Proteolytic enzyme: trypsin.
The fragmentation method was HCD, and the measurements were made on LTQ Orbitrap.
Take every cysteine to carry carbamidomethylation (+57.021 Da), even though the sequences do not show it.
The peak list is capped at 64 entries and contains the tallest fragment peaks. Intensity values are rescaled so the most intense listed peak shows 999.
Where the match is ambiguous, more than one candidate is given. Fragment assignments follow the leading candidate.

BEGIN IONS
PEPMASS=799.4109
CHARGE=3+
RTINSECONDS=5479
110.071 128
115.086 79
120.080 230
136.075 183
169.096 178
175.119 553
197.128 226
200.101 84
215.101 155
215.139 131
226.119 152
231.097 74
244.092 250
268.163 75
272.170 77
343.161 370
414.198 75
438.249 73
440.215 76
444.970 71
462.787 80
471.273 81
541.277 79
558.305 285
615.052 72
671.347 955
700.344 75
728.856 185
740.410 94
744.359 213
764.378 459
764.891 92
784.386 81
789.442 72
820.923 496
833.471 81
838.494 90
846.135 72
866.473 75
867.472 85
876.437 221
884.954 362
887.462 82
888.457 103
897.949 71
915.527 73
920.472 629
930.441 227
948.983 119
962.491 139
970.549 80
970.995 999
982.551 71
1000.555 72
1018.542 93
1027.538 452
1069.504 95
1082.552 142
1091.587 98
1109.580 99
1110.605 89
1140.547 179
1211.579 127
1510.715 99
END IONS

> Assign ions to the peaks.
| m/z | ion |
|---|---|
| 175.119 | y1 +R |
| 471.273 | y4 +PQA |
| 558.305 | y5 +S |
| 744.359 | y7 +GE |
| 930.441 | y9 +GE |
| 671.347 | y13++ |
| 728.856 | y14++ +D |
| 764.378 | y15++ +A |
| 820.923 | y16++ +L |
| 884.954 | y17++ +Q |
| 920.472 | y18++ +A |
| 970.995 | y19++ +T |
| 1027.538 | y20++ +L |
| 215.101 | b2 +VD |
| 343.161 | b3 +Q |
| 541.277 | y5-NH3 |
| 1069.504 | y10-NH3 |
| 1140.547 | y11-NH3 |
| 1211.579 | y12-NH3 |
| 1510.715 | y15-NH3 |
| 876.437 | y17-NH3++ |
| 962.491 | y19-NH3++ |
| 1018.542 | y20-H2O++ |
| 1082.552 | y21-H2O++ |
| 197.128 | int(LT-H2O) |
| 200.101 | int(AQ) |
| 215.139 | int(LT) |
| 226.119 | int(PQ) |
| 244.092 | int(DQ) |

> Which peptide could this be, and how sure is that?
VDQLTAQLADLAARGEGESPQAR [secure]

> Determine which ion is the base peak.
m/z 970.995 is assigned as y19++, that is, the last 19 residues (TAQLADLAARGEGESPQAR), charge 2+.

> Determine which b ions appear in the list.
b2 and b3.

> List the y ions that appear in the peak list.
y1, y4, y5, y7, y9, y13, y14, y15, y16, y17, y18, y19 and y20.